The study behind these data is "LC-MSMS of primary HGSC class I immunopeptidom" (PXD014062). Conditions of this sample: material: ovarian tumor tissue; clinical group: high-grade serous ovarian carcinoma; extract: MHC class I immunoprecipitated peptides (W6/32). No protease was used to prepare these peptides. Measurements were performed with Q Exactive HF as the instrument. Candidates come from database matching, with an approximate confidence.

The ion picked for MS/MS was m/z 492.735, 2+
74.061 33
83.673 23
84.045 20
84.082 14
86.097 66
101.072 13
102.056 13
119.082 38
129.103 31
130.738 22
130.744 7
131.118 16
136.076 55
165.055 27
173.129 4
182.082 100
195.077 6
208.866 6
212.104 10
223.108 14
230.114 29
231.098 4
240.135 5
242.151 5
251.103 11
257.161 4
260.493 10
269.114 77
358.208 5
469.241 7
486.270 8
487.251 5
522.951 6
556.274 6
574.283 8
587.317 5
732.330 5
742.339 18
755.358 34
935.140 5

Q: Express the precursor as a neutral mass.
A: A neutral mass of 983.455 Da follows from (m/z − 1.00728) × 2.

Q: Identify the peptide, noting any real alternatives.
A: TQKQTESY (99%)

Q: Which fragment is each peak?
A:
* 182.082 = y1+ +Y
* 269.114 = y2+ +S
* 755.358 = y6+
* 230.114 = b2+ +TQ
* 358.208 = b3+ +K
* 486.270 = b4+ +Q
* 587.317 = b5+ +T
* 251.103 = y2-H2O+
* 212.104 = b2-H2O+
* 469.241 = b4-NH3+
* 74.061 = a1+
* 231.098 = internal TE
* 257.161 = internal QK
* 487.251 = internal KQTE
* 84.045 = E-H2O immonium
* 84.082 = K-NH3 immonium
* 101.072 = Q immonium
* 102.056 = E immonium
* 136.076 = Y immonium

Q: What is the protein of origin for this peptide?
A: Pre-mRNA-splicing factor 18 (PRPF18, Q99633), residues 222 to 229.